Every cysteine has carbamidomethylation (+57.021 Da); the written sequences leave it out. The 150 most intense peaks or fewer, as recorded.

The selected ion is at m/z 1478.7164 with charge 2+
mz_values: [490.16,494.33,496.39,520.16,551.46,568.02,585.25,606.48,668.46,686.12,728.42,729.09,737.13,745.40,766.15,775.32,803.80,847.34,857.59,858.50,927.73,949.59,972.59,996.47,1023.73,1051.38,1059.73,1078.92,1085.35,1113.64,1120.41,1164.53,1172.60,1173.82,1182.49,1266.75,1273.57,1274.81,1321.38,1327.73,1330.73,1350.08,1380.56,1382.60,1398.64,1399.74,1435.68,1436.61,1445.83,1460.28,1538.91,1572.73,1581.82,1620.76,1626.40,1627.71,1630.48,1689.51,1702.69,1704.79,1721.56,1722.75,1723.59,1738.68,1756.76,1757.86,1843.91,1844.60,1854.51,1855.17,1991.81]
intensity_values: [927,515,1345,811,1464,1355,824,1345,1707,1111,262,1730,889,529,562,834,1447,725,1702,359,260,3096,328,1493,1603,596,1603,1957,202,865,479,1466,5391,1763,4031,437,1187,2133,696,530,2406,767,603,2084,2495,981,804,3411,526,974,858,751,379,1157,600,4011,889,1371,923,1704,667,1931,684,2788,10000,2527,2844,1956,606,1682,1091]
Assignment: VGTSTAGSGM(+15.99)TFSPSQNGTSLDLQAGLEAR [probable]
Modified residues: oxidation on M10
Monoisotopic mass: 2955.3880 Da
Explained intensity: 34%
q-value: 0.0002
Neutral mass: 2955.418 Da
Order taken from the database: V1-T3, S4-T11, P14-S15, Q16-N17, S20-L21, L23-R30
What each peak is: {"1756.76": "y17", "1172.60": "y11", "1182.49": "b13-H2O", "1843.91": "y18", "1757.86": "y17 M+1", "1330.73": "y13", "857.59": "y8", "996.47": "y19^2", "1273.57": "y12", "1113.64": "b12", "1350.08": "y27^2", "1572.73": "y15", "847.34": "b10-H2O", "858.50": "y8 M+1", "972.59": "y9", "1085.35": "a12"}

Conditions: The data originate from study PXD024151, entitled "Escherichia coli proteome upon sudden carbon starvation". In terms of species, the sample is from Escherichia coli. The sample: material: cells. Digestion of the proteins employed trypsin. The spectra come from LTQ Orbitrap Elite, and fragmentation was by CID. Fragment tolerance: 0.5 m/z.